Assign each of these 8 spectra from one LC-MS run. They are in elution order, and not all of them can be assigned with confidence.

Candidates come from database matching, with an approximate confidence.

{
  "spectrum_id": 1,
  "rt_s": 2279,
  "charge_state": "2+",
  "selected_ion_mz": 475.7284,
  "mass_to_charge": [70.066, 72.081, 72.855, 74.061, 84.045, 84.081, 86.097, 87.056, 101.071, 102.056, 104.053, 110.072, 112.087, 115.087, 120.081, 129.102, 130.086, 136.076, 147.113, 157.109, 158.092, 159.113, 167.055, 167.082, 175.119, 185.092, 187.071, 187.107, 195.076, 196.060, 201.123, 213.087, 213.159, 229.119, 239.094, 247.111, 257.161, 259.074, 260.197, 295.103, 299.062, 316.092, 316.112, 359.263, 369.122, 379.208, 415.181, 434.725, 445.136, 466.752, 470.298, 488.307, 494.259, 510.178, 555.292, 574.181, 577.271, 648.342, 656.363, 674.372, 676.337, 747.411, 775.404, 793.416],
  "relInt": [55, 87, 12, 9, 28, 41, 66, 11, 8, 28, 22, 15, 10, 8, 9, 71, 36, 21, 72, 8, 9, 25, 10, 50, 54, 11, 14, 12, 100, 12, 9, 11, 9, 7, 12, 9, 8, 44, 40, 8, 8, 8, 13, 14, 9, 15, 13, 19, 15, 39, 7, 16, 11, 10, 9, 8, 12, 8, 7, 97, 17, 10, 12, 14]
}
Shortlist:
#1 EM[+15.9949]GEEVLK (99%)
Assigned peaks: 147.113 is y1 | 260.197 is y2 | 359.263 is y3 | 488.307 is y4 | 674.372 is y6 | 129.102 is y1-18 | 130.086 is y1-17 | 470.298 is y4-18 | 656.363 is y6-18 | 213.087 is b2-64 | 259.074 is b2-18 | 316.092 is b3-18 | 445.136 is b4-18 | 574.181 is b5-18 | 102.056 is a1 | 316.112 is internal GEE | 415.181 is internal GEEV | 72.081 is imm. V | 84.045 is imm. E-18 | 84.081 is imm. K-17 | 86.097 is imm. L/I | 104.053 is imm. M

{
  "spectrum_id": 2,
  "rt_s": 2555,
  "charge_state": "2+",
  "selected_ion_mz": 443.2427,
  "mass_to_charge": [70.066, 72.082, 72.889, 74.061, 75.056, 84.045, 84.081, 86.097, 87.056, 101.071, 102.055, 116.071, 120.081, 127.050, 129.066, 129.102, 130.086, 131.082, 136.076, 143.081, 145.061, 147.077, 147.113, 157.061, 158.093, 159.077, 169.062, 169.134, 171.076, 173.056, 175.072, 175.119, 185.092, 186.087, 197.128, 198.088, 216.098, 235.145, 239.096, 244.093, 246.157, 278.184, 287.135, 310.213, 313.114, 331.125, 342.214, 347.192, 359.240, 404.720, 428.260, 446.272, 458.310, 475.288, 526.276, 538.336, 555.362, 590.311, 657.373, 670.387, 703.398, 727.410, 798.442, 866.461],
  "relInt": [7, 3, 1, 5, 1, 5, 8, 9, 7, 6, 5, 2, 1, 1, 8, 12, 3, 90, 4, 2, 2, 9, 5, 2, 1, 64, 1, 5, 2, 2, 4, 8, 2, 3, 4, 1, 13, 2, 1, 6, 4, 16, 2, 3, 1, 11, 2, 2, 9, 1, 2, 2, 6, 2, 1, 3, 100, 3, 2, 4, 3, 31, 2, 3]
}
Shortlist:
#1 SAGDPVLAR (99%)
Assigned peaks: 175.119 is y1 | 246.157 is y2 | 359.240 is y3 | 458.310 is y4 | 555.362 is y5 | 278.184 is y5^2 | 670.387 is y6 | 727.410 is y7 | 798.442 is y8 | 159.077 is b2 | 216.098 is b3 | 331.125 is b4 | 158.093 is y1-17 | 342.214 is y3-17 | 538.336 is y5-17 | 198.088 is b3-18 | 313.114 is b4-18 | 131.082 is a2 | 101.071 is internal AG-28 | 129.066 is internal AG | 145.061 is internal GD-28 | 169.134 is internal PV-28 | 173.056 is internal GD | 197.128 is internal PV | 244.093 is internal AGD | 310.213 is internal PVL | 70.066 is imm. P | 72.082 is imm. V | 86.097 is imm. L/I
Looks chimeric with: SSTGQYLDKAEK/3 at m/z 442.89, with 147.113 is y1 | 175.072 is b2 | 347.192 is y3 | 475.288 is y4 | 590.311 is y5 | 703.398 is y6 | 866.461 is y7

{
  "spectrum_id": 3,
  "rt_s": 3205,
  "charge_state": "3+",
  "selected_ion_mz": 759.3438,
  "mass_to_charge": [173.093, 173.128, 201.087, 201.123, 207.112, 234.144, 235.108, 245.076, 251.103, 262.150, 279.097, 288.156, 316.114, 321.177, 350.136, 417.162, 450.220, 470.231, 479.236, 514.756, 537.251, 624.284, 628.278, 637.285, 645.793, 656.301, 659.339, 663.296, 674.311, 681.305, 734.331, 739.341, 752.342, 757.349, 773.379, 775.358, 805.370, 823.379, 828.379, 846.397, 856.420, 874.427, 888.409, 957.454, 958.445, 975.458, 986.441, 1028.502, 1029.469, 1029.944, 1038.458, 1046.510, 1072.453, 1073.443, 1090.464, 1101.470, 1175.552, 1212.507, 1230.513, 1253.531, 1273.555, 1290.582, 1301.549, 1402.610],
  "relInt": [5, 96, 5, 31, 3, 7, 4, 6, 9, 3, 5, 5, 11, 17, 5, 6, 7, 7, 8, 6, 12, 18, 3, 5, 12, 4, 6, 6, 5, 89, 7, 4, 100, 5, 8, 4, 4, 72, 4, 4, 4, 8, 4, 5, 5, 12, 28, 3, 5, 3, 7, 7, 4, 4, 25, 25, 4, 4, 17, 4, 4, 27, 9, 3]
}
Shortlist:
#1 SISDKQNTTAEDYAAGSSESSK (99%)
Assigned peaks: 234.144 is y2 | 321.177 is y3 | 450.220 is y4 | 537.251 is y5 | 624.284 is y6 | 681.305 is y7 | 752.342 is y8 | 823.379 is y9 | 986.441 is y10 | 1101.470 is y11 | 1230.513 is y12 | 1301.549 is y13 | 1038.458 is y20^2 | 201.123 is b2 | 288.156 is b3 | 659.339 is b6 | 773.379 is b7 | 874.427 is b8 | 1046.510 is b10 | 1175.552 is b11 | 1290.582 is b12 | 645.793 is b12^2 | 663.296 is y7-18 | 734.331 is y8-18 | 805.370 is y9-18 | 1212.507 is y12-18 | 1029.944 is y20-17^2 | 856.420 is b8-18 | 957.454 is b9-18 | 958.445 is b9-17 | 479.236 is b9-18^2 | 1028.502 is b10-18 | 514.756 is b10-18^2 | 1273.555 is b12-17 | 637.285 is b12-17^2 | 173.128 is a2 | 173.093 is internal TA | 201.087 is internal AE | 207.112 is internal YA-28 | 235.108 is internal YA | 245.076 is internal ED | 251.103 is internal DY-28 | 279.097 is internal DY | 316.114 is internal AED | 350.136 is internal DYA | 417.162 is internal TAED

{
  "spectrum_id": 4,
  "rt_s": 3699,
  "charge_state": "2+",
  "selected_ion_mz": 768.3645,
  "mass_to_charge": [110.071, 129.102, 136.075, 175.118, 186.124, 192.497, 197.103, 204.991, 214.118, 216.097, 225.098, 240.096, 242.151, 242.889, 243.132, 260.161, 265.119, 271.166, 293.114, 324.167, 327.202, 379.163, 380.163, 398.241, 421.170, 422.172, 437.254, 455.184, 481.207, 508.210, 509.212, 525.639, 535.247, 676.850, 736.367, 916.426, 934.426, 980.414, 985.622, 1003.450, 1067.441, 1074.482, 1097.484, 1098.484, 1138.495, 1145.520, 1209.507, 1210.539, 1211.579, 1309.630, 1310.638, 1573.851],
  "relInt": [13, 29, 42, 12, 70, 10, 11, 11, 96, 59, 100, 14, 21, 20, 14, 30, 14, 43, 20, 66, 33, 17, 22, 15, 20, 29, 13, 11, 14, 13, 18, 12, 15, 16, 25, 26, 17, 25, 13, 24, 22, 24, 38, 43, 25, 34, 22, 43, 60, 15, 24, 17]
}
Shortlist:
#1 NVIAASHAEFSSM[+15.9949]R (90%)
Assigned peaks: 175.118 is y1 | 980.414 is y8 | 1067.441 is y9 | 1138.495 is y10 | 214.118 is b2 | 327.202 is b3 | 398.241 is b4 | 916.426 is y8-64 | 1003.450 is y9-64 | 186.124 is a2 | 736.367 is parent-64^2 | 110.071 is imm. H

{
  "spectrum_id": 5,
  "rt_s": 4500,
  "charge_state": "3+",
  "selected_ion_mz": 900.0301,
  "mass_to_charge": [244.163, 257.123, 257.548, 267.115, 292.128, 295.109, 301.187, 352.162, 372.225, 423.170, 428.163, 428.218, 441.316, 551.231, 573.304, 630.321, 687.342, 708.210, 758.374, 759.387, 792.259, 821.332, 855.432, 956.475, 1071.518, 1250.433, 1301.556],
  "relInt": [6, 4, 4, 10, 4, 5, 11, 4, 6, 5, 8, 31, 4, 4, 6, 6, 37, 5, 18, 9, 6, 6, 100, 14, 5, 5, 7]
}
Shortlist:
#1 MYQGAGPDM[+15.9949]GGAGGMDDDTPAGGSGGAGPK (45%)
#2 MYQGAGPDMGGAGGM[+15.9949]DDDTPAGGSGGAGPK (40%)
Too few site-determining ions to place the modification firmly.
Assigned peaks for the leading candidate: 244.163 is y2 | 301.187 is y3 | 372.225 is y4 | 573.304 is y7 | 630.321 is y8 | 687.342 is y9 | 758.374 is y10 | 855.432 is y11 | 428.218 is y11^2 | 956.475 is y12 | 1071.518 is y13 | 1301.556 is y15 | 295.109 is b2 | 423.170 is b3 | 551.231 is b5 | 267.115 is a2 | 257.123 is internal QGA | 292.128 is internal YQ

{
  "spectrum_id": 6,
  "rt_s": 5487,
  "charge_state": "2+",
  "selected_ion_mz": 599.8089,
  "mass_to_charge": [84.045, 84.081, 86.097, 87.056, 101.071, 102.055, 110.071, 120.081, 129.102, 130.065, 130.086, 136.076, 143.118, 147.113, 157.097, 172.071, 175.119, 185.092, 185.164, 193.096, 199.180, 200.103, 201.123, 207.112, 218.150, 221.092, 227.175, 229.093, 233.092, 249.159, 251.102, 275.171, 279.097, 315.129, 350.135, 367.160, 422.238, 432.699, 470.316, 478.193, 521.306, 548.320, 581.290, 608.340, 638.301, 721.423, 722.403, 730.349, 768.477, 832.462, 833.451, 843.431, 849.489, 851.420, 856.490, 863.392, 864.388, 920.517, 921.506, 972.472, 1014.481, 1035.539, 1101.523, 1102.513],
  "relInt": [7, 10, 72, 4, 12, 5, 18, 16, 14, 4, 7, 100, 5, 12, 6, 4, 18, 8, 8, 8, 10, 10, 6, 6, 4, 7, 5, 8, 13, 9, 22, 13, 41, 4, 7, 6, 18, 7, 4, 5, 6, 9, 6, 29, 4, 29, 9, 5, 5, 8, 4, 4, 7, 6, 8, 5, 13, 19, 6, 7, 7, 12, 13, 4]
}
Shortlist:
#1 YDAQISVFGAK (99%)
Assigned peaks: 147.113 is y1 | 218.150 is y2 | 275.171 is y3 | 422.238 is y4 | 521.306 is y5 | 608.340 is y6 | 721.423 is y7 | 849.489 is y8 | 920.517 is y9 | 1035.539 is y10 | 279.097 is b2 | 350.135 is b3 | 478.193 is b4 | 129.102 is y1-18 | 130.086 is y1-17 | 201.123 is y2-17 | 832.462 is y8-17 | 251.102 is a2 | 200.103 is internal AQ | 315.129 is internal DAQ | 84.045 is imm. Q-17 | 84.081 is imm. K-17 | 86.097 is imm. L/I | 101.071 is imm. Q | 120.081 is imm. F | 136.076 is imm. Y

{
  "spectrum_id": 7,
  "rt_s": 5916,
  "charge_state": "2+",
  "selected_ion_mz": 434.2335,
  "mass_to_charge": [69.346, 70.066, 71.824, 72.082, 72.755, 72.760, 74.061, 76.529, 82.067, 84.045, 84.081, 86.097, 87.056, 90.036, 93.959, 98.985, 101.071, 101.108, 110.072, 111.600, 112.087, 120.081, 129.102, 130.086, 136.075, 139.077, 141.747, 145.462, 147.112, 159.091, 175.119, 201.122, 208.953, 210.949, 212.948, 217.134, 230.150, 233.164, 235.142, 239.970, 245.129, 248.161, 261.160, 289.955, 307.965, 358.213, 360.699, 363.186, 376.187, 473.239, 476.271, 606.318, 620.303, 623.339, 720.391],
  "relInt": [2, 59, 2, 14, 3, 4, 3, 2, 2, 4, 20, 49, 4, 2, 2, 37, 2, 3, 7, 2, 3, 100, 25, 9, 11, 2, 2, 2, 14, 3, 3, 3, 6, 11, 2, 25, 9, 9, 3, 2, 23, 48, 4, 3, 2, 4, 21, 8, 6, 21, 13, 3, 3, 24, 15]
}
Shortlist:
#1 FPFLESK (98%)
Assigned peaks: 147.112 is y1 | 363.186 is y3 | 476.271 is y4 | 623.339 is y5 | 720.391 is y6 | 360.699 is y6^2 | 245.129 is b2 | 129.102 is y1-18 | 130.086 is y1-17 | 606.318 is y5-17 | 217.134 is a2 | 233.164 is internal FL-28 | 261.160 is internal FL | 358.213 is internal PFL | 70.066 is imm. P | 84.045 is imm. E-18 | 84.081 is imm. K-17 | 86.097 is imm. L/I | 101.108 is imm. K | 120.081 is imm. F

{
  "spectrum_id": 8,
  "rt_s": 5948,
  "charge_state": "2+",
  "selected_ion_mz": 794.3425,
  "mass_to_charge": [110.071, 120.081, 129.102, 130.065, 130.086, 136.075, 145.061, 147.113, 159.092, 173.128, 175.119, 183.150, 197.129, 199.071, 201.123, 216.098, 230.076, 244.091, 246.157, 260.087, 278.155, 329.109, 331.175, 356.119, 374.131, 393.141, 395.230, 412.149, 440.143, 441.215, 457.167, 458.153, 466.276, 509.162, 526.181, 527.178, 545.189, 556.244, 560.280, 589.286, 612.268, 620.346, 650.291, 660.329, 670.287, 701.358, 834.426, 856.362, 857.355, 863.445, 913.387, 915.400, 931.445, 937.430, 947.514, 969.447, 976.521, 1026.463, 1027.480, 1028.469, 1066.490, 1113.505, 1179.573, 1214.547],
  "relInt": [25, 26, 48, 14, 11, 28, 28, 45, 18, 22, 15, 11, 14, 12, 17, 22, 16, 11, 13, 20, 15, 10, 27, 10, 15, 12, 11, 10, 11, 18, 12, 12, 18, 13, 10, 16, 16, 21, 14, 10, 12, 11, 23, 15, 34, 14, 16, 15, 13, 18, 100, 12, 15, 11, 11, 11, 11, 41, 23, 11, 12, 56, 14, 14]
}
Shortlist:
#1 SGDNTSLGWNDYMK (99%)
Assigned peaks: 147.113 is y1 | 278.155 is y2 | 441.215 is y3 | 556.244 is y4 | 670.287 is y5 | 856.362 is y6 | 913.387 is y7 | 1026.463 is y8 | 1113.505 is y9 | 1214.547 is y10 | 145.061 is b2 | 260.087 is b3 | 374.131 is b4 | 129.102 is y1-18 | 130.086 is y1-17 | 356.119 is b4-18 | 457.167 is b5-18 | 458.153 is b5-17 | 545.189 is b6-17 | 173.128 is internal SL-28 | 201.123 is internal SL | 216.098 is internal NT | 230.076 is internal DN | 393.141 is internal NDY | 136.075 is imm. Y | 159.092 is imm. W

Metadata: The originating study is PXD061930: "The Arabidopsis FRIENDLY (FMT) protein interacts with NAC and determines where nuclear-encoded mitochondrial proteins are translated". Origin (species): Arabidopsis thaliana. Conditions of this sample: material: seedlings; time: 8 days growth, 6 h biotin labelling; medium: liquid medium; extract: streptavidin-purified biotinylated proteins, on-bead trypsin digest. The proteins underwent trypsin digestion. What were the spectra measured on? Q Exactive Plus.